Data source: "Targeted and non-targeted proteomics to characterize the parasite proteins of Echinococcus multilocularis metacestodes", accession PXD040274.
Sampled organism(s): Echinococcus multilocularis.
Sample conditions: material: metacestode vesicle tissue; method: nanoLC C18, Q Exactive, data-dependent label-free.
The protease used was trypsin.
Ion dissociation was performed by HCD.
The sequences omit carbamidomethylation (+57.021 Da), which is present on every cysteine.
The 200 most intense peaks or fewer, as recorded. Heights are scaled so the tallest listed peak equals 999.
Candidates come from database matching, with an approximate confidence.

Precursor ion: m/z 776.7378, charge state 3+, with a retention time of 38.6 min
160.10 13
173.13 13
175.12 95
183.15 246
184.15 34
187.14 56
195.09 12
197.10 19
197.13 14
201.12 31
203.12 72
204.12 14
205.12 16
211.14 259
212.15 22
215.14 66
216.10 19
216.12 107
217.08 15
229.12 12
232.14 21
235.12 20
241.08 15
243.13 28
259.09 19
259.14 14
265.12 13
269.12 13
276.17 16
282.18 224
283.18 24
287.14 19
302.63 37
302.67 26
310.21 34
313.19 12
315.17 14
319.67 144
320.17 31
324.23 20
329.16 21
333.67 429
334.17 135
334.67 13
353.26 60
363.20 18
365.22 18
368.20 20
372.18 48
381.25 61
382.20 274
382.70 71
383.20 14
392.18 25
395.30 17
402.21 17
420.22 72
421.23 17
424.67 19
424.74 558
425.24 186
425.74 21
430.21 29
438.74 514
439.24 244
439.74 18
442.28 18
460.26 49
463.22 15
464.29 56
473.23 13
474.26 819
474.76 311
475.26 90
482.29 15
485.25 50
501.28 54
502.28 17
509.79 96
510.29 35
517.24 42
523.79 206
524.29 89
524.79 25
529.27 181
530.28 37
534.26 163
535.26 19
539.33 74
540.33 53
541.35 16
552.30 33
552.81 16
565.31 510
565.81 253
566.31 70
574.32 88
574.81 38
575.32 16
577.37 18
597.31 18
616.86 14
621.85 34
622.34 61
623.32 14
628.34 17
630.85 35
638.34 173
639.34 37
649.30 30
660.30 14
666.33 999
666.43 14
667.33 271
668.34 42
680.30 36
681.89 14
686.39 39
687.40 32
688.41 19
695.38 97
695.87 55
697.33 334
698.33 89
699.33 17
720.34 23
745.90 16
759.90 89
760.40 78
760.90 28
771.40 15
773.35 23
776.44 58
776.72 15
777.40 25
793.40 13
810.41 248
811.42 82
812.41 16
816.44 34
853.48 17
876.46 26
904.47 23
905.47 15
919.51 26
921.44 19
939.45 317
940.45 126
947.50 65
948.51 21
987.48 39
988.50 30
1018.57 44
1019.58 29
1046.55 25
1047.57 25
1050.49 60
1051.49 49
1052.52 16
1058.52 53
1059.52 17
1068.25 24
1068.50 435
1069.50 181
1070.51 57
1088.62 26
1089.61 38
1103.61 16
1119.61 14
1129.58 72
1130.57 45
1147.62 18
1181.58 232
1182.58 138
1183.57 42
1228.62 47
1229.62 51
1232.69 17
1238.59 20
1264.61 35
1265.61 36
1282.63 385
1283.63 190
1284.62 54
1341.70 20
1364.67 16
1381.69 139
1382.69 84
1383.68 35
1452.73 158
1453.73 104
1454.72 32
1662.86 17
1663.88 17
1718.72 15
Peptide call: GRDTVHPLAVTLEELYNGSTR
Chance of being right: 99%
Modifications: none
Elemental formula: C100H162N30O34
Calculated mass: 2327.1870 Da
Precursor mass error: +2.0 ppm
Share of listed intensity explained: 78%
Protein match: DnaJ subfamily A (EmuJ_000101800, A0A087VYQ3)
Location: 106-126
Taxon: Echinococcus multilocularis
Residues the ladder does not order: G1-D3
Peak annotations:
  173.13 int(TV-CO)
  175.12 y1
  183.15 int(PL-CO)
  184.15 int(PL-CO) 13C
  187.14 int(TL-CO)
  197.10 b2-NH3
  197.13 int(TL-H2O)
  201.12 int(TV)
  211.14 int(PL)
  212.15 int(PL) 13C
  215.14 int(TL)
  217.08 int(DT)
  235.12 int(HP)
  241.08 int(EE-H2O)
  243.13 int(LE)
  259.09 int(EE)
  259.14 y2-NH3
  276.17 y2
  282.18 int(PLA)
  283.18 int(PLA) 13C
  329.16 b3
  333.67 b6^2
  334.17 b6^2 13C
  334.67 b6^2 13C2
  363.20 y3
  372.18 int(LEE)
  381.25 int(PLAV)
  382.20 b7^2
  382.70 b7^2 13C
  383.20 b7^2 13C2
  402.21 y4-H2O
  420.22 y4
  421.23 y4 13C
  430.21 b4
  438.74 b8^2
  439.24 b8^2 13C
  439.74 b8^2 13C2
  473.23 int(TLEE)
  474.26 b9^2
  474.76 b9^2 13C
  475.26 b9^2 13C2
  482.29 int(PLAVT)
  501.28 a5
  502.28 a5 13C
  517.24 y5-NH3
  523.79 b10^2
  524.29 b10^2 13C
  529.27 b5
  530.28 b5 13C
  534.26 y5
  535.26 y5 13C
  565.31 b11-H2O^2
  565.81 b11-H2O^2 13C
  566.31 b11-H2O^2 13C2
  574.32 b11^2
  574.81 b11^2 13C
  575.32 b11^2 13C2
  621.85 b12-H2O^2
  622.34 b12-NH3^2
  630.85 b12^2
  638.34 a6
  639.34 a6 13C
  649.30 b6-NH3
  666.33 b6
  667.33 b6 13C
  668.34 b6 13C2
  680.30 y6-NH3
  695.38 b13^2
  695.87 b13^2 13C
  697.33 y6
  698.33 y6 13C
  699.33 y6 13C2
  759.90 b14^2
  760.40 b14^2 13C
  760.90 b14^2 13C2
  810.41 y7
  811.42 y7 13C
  812.41 y7 13C2
  816.44 b15^2
  919.51 a9
  921.44 y8-H2O
  939.45 y8
  940.45 y8 13C
  947.50 b9
  948.51 b9 13C
  1050.49 y9-H2O
  1068.50 y9
  1069.50 y9 13C
  1070.51 y9 13C2
  1147.62 b11
  1181.58 y10
  1182.58 y10 13C
  1183.57 y10 13C2
  1264.61 y11-H2O
  1265.61 y11-NH3
  1282.63 y11
  1283.63 y11 13C
  1364.67 y12-NH3
  1381.69 y12
  1382.69 y12 13C
  1452.73 y13
  1453.73 y13 13C
  1454.72 y13 13C2
  1662.86 y15